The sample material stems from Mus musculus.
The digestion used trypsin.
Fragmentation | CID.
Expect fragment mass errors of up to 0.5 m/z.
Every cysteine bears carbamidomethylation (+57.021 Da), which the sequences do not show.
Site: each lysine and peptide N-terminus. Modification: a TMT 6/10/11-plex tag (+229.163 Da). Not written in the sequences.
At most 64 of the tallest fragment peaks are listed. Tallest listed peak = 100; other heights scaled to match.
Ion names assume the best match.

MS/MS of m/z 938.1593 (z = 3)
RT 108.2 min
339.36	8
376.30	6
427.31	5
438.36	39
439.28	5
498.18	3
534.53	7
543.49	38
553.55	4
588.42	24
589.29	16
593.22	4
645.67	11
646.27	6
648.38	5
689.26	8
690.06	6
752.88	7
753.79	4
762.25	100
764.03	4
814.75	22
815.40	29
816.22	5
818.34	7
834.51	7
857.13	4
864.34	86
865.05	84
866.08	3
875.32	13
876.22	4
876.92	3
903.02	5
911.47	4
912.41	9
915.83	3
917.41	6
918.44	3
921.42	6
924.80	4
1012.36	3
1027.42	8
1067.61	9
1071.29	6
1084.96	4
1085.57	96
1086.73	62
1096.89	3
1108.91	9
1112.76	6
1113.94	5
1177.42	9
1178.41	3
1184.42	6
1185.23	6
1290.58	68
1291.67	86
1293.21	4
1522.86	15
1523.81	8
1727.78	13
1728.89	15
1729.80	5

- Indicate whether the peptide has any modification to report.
  No, none to report.

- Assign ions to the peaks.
  y1 +K (376.30), y3 +PD (588.42), y4 +T (689.26), y6 +GE (875.32), y6^2 (438.36), y8 +PI (1085.57), y8^2 (543.49), y12 (1522.86), y12^2 (762.25), b8 (1177.42), b9 +I (1290.58), b9^2 (645.67), b12^2 +PQL (815.40), b13 +V (1727.78), b13^2 (864.34), y8-H2O (1067.61), y12-H2O^2 (752.88), y6 iso1 (876.22), y8 iso1 (1086.73), b8 iso1 (1178.41), y12 iso1 (1523.81), b13 iso1 (1728.89)

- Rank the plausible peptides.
  VTEECEEAIPQLVPIGETPDK (prob. 99%)

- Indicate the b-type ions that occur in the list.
  b8, b9, b12 and b13.

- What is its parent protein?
  Ribosomal L1 domain-containing protein 1 (Rsl1d1, Q8BVY0), residues 343 to 363.